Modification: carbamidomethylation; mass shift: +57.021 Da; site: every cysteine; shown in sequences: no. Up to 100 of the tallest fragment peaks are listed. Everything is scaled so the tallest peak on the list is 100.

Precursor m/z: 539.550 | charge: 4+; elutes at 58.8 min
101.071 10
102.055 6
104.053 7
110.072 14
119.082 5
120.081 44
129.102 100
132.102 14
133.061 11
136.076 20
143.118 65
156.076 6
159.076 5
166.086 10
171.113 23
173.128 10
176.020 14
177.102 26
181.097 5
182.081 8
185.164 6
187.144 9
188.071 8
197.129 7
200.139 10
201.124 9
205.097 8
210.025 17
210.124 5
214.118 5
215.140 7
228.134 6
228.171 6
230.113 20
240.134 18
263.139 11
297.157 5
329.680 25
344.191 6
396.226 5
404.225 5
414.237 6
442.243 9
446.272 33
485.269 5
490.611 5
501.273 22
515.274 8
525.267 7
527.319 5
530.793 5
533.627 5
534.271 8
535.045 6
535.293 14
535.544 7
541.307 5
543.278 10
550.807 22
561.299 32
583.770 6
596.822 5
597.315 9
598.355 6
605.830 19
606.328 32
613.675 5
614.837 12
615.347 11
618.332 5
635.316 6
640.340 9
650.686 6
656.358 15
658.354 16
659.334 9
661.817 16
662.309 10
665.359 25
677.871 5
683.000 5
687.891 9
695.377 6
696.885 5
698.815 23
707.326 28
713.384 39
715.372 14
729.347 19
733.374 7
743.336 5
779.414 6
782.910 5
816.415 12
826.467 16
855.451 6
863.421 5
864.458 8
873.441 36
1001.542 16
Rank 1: AVEKGIDLTQVKGTGPDGRIT, probability 0.99
Share of listed intensity explained: 49%
Bond coverage: 16 of 20
Source protein: Dihydrolipoyllysine-residue acetyltransferase component of pyruvate dehydrogenase complex, mitochondrial (DLAT, P10515)
Observed mass: 2154.171 Da
Termini: one end was not made by the enzyme
Peak labels: 143.118 a2, 713.384 b7, 873.441 y9, 446.272 y4, 606.328 y12-NH3++, 561.299 y5, 665.359 y13++, 329.680 y6++, 171.113 b2, 501.273 y10++, 550.807 y11++, 230.113 int TQ, 605.830 y12-H2O++, 826.467 b8, 1001.542 y10, 658.354 y6, 656.358 y13-H2O++, 535.293 precursor-NH3++++, 715.372 y7, 614.837 y12++, 816.415 y8, 101.071 imm(Q), 200.139 int QV-CO, 442.243 int DGRI, 640.340 y6-H2O, 864.458 y17++, 215.140 y2-H2O, 535.544 precursor-NH3++++ iso1, 102.055 y1-H2O, 855.451 b17++, 228.134 int QV, 695.377 y20+++, 228.171 int VK, 598.355 b6, 535.045 precursor-H2O++++, 414.237 int VEKG, 779.414 y15++, 344.191 int KGTG, 159.076 int GT, 485.269 b5

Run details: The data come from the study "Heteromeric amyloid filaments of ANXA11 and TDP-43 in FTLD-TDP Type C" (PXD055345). The sample derives from Homo sapiens. Conditions of this sample: material: prefrontal cortex, sarkosyl-insoluble filament extract; clinical group: FTLD-TDP type C; extract: sarkosyl-insoluble, chymotrypsin digest; fraction: 4. Cleavage enzyme: chymotrypsin. These are HCD spectra acquired on Q Exactive Plus.